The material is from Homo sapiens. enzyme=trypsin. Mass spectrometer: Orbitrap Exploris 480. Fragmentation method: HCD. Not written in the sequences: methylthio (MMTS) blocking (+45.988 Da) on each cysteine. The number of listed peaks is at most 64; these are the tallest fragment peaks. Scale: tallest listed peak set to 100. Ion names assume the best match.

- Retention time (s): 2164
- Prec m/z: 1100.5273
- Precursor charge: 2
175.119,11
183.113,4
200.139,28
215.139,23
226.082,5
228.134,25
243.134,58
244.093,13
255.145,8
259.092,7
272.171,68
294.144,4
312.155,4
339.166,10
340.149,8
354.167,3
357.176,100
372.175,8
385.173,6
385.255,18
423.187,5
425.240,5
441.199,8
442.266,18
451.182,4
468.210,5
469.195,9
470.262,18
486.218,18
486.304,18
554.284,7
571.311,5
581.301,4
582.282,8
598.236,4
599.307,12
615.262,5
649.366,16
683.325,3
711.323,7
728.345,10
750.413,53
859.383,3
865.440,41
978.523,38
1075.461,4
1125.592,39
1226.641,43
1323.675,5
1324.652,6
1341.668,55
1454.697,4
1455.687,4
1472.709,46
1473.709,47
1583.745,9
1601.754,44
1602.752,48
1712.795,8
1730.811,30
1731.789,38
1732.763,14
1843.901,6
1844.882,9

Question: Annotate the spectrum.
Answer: y1 +R (175.12), y2 +P (272.17), y3 +L (385.26), y4 +T (486.30), y5 +Y (649.37), y6 +T (750.41), y7 +D (865.44), y8 +L (978.52), y9 +F (1125.59), y10 +T (1226.64), y11 +D (1341.67), y12 +M (1472.71), y13 +E (1601.75), b2 +LE (243.13), b3 +N (357.18), b4 +L (470.26), b5 +E (599.31), b6 +E (728.35), b7 +M (859.38), b9 +DT (1075.46), y2-NH3 (255.15), y11-NH3 (1324.65), y12-H2O (1454.70), y12-NH3 (1455.69), y13-H2O (1583.75), y14-H2O (1712.80), b3-H2O (339.17), b3-NH3 (340.15), b5-NH3 (582.28), b6-NH3 (711.32), a2 (215.14), a4 (442.27), a5 (571.31), int(NL-CO) (200.14), int(EN-H2O) (226.08), int(NL) (228.13), int(EN) (244.09), int(EE) (259.09), int(LEE-H2O) (354.17), int(LEE) (372.18), int(ENLE) (486.22), y12 M+1 (1473.71), y13 M+1 (1602.75)

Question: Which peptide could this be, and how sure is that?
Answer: {"LENLEEMDTFLDTYTLPR": "99%"}

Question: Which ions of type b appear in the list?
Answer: b2, b3, b4, b5, b6, b7 and b9.

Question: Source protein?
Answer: LINE-1 retrotransposable element ORF2 protein (O00370), residues 423 to 440.

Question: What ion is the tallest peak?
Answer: m/z: 357.176 | Ion: b3 | Description: the first 3 residues (LEN), charge 1+